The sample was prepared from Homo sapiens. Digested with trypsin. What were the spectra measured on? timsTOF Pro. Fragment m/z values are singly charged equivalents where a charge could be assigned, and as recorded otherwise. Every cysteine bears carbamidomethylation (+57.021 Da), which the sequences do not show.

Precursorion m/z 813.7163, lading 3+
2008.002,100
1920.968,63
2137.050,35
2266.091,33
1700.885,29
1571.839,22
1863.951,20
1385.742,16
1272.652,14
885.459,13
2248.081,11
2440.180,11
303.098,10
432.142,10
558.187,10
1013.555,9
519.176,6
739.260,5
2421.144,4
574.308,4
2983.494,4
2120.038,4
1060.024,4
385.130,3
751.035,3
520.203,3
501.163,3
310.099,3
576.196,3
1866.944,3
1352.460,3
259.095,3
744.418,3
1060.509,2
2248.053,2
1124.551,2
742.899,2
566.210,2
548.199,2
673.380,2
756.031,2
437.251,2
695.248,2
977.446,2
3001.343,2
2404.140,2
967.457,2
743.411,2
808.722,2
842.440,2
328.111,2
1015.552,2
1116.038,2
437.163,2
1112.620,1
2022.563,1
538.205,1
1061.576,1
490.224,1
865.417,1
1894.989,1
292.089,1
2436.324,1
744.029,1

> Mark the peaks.
| m/z | ion |
|---|---|
| 2008.002 | y17 |
| 1920.968 | y16 |
| 2137.050 | y18 |
| 2266.091 | y19 |
| 1700.885 | y14 |
| 1571.839 | y13 |
| 1863.951 | y15 |
| 1385.742 | y11 |
| 1272.652 | y10 |
| 885.459 | y7 |
| 2248.081 | y19-H2O |
| 303.098 | b2 |
| 432.142 | b3 |
| 558.187 | b5-H2O |
| 1013.555 | y8 |
| 519.176 | b4 |
| 739.260 | b6 |
| 574.308 | y4 |
| 2120.038 | y18-NH3 |
| 1060.024 | y18-H2O^2 |
| 501.163 | b4-H2O |
| 576.196 | b5 |
| 259.095 | EE internal |
| 1060.509 | y18-NH3^2 |
| 1124.551 | y19-H2O^2 |
| 742.899 | y12^2 |
| 548.199 | a5 |
| 673.380 | y5 |
| 756.031 | y19^3 |
| 437.251 | y3 |
| 842.440 | y14-NH3^2 |
| 1112.620 | y9 |

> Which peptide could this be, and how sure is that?
[Acetyl]-MEESGYESVLCVKPDVHVYR - secure